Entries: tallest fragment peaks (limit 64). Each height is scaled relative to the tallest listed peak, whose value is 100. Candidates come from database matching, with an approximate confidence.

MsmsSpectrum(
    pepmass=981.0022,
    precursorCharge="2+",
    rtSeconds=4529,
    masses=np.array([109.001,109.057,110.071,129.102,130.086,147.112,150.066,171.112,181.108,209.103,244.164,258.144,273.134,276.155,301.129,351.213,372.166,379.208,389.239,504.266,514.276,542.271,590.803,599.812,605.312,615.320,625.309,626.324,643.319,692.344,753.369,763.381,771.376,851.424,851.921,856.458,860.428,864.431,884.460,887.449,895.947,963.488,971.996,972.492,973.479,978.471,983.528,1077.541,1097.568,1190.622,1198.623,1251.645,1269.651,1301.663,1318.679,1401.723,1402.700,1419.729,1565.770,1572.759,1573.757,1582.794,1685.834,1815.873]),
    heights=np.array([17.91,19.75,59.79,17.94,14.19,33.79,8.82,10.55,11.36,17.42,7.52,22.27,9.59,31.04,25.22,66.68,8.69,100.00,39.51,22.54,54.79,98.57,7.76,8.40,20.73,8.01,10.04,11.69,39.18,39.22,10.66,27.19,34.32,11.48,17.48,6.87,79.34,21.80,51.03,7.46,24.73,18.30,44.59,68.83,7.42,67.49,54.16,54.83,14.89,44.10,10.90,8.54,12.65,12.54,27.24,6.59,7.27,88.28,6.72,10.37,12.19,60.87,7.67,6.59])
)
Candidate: GLAHYTQLVNTASTDLEK [99%]
Mods: none; Cleavages seen: 16 of 17; Species: Marchantia polymorpha; Neutral mass: 1959.990 Da; Stretches of unproven order: G1-L2
Annotated peaks: 147.112 = y1 +K; 276.155 = y2 +E; 389.239 = y3 +L; 504.266 = y4 +D; 605.312 = y5 +T; 692.344 = y6 +S; 763.381 = y7 +A; 864.431 = y8 +T; 978.471 = y9 +N; 1077.541 = y10 +V; 1190.622 = y11 +L; 1318.679 = y12 +Q; 1419.729 = y13 +T; 1582.794 = y14 +Y; 860.428 = y15²⁺ +H; 895.947 = y16²⁺ +A; 171.112 = b2 +GL; 379.208 = b4 +AH; 542.271 = b5 +Y; 643.319 = b6 +T; 771.376 = b7 +Q; 884.460 = b8 +L; 983.528 = b9 +V; 1097.568 = b10 +N; 1198.623 = b11 +T; 599.812 = b11²⁺; 1269.651 = b12 +A; 1572.759 = b15 +STD; 1685.834 = b16 +L; 129.102 = y1-H2O; 130.086 = y1-NH3; 258.144 = y2-H2O; 1301.663 = y12-NH3; 1401.723 = y13-H2O; 1402.700 = y13-NH3; 1565.770 = y14-NH3; 851.424 = y15-H2O²⁺; 851.921 = y15-NH3²⁺; 625.309 = b6-H2O; 753.369 = b7-H2O; 590.803 = b11-H2O²⁺; 1251.645 = b12-H2O; 626.324 = b12-H2O²⁺; 351.213 = a4; 514.276 = a5; 615.320 = a6; 971.996 = precursor-H2O²⁺; 972.492 = precursor-NH3²⁺; 181.108 = internal AH-CO; 209.103 = internal AH; 273.134 = internal HY-CO; 301.129 = internal HY; 372.166 = internal AHY; 110.071 = Imm-H; 1573.757 = b15 isotope

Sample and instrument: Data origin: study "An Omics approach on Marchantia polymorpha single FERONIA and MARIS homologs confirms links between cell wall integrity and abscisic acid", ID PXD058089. In terms of species, the sample is from Marchantia polymorpha. Digestion: trypsin. Instrument: Q Exactive Plus, HCD.